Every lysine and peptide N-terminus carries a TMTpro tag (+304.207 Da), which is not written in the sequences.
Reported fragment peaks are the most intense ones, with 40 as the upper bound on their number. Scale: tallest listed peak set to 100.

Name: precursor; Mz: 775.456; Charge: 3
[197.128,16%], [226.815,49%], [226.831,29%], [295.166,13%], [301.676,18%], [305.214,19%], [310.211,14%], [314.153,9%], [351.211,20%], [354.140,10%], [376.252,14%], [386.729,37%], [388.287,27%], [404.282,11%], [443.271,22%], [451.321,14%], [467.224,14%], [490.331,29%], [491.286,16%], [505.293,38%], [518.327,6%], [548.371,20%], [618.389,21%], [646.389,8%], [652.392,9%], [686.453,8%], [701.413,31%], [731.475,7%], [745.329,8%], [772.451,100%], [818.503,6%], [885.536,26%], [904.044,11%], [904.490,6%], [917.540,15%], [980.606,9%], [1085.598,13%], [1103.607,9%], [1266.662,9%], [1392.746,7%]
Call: AEPVALMSLQGKPVLY (prob. 0.99)
Elemental formula: C95[13C]14H180N20[15N]4O28S | Bonds covered: 9 of 15 | Measured neutral mass: 2323.346 Da | Cleavage: one end was not made by the enzyme | Stretches of unproven order: P3-V4, M7-S8, L9-Q10, G11-K12, P13-V14, L15-Y16
Ion assignments: 295.166 = y2, 305.214 = tag ion, 310.211 = PVL internal, 376.252 = b1, 491.286 = y4, 505.293 = b2, 618.389 = QGK internal, 686.453 = GKPV internal, 701.413 = b4, 731.475 = LQGK internal, 772.451 = b5, 885.536 = b6, 917.540 = b12(2+), 980.606 = y6, 1085.598 = b8-H2O, 1103.607 = b8

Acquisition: Protease: trypsin. Which instrument? Orbitrap Fusion Lumos.